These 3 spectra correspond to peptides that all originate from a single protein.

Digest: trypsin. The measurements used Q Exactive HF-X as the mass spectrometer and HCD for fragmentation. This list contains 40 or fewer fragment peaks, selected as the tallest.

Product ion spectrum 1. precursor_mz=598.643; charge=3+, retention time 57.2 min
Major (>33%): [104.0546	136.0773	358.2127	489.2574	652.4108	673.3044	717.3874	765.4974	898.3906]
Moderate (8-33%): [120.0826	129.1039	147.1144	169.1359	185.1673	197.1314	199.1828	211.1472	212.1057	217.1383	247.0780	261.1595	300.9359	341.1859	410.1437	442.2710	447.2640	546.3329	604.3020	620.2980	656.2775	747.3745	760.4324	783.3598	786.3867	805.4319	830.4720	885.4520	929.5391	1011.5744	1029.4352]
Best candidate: KELAPLIMDYMMPNK
Posterior probability: 0.90
Explained peaks: Imm-M = 104.0546, y1-18 = 129.1039, Imm-Y = 136.0773, y1 = 147.1144, int(PL) = 211.1472, int(PN) = 212.1057, int(MD) = 247.0780, y2 = 261.1595, y3-17 = 341.1859, y3 = 358.2127, int(MDY) = 410.1437, b4 = 442.2710, y4 = 489.2574, y5 = 620.2980, b6 = 652.4108, b7 = 765.4974, y6 = 783.3598, y7 = 898.3906, b9 = 1011.5744, y8 = 1029.4352

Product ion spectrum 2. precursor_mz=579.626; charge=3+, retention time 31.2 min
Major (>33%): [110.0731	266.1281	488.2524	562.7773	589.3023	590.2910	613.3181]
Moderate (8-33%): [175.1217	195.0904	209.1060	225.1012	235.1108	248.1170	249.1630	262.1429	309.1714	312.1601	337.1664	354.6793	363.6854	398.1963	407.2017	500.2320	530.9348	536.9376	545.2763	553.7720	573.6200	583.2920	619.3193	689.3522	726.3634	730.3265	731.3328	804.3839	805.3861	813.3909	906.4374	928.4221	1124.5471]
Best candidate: AGHAYIPVDSHTPSER
Posterior probability: 0.99
Explained peaks: Imm-H = 110.0731, y1 = 175.1217, int(GH) = 195.0904, int(HA) = 209.1060, int(SH) = 225.1012, int(AY) = 235.1108, b3-18 = 248.1170, b3 = 266.1281, a4 = 309.1714, int(PVD) = 312.1601, b4 = 337.1664, y6-18^2 = 354.6793, y6^2 = 363.6854, y7-18^2 = 398.1963, y7^2 = 407.2017, y4 = 488.2524, b5 = 500.2320, y14^3 = 536.9376, y10-18^2 = 553.7720, y10^2 = 562.7773, precursor-18^3 = 573.6200, y5 = 589.3023, b6 = 613.3181, y11^2 = 619.3193, y6 = 726.3634, y7 = 813.3909, y8 = 928.4221, y10 = 1124.5471
Likely co-fragmented peptide: TTHTAAM(ox)VTDVGGVDDK/3 at m/z 578.61, with y2 = 262.1429, b6 = 583.2920, y7 = 689.3522, b7 = 730.3265, y8 = 804.3839

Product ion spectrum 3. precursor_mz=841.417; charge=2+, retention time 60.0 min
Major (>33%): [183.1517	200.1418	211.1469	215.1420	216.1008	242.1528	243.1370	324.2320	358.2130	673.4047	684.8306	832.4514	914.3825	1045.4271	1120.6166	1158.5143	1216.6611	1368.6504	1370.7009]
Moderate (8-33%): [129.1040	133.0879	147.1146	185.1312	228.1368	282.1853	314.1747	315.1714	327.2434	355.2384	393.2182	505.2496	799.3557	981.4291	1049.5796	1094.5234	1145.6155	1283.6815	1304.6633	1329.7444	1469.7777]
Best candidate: ELAPLIMDYMM(ox)PNK
Posterior probability: 0.95
Explained peaks: y1-18 = 129.1040, y1 = 147.1146, a2 = 215.1420, b2 = 243.1370, int(LAP) = 282.1853, b3 = 314.1747, int(PLI) = 324.2320, y3 = 358.2130, b4-18 = 393.2182, y4 = 505.2496, y11^2 = 684.8306, y6 = 799.3557, y7 = 914.3825, y8-64 = 981.4291, y8 = 1045.4271, y9 = 1158.5143, y11 = 1368.6504

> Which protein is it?
D-alanine--D-alanyl carrier protein ligase (dltA, A0AAW9K4U0, Carnobacterium maltaromaticum).

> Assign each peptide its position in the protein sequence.
AGHAYIPVDSHTPSER (76-91), KELAPLIMDYMMPNK (467-481), ELAPLIMDYMMPNK (468-481).

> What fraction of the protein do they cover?
31 of its 507 residues (6%).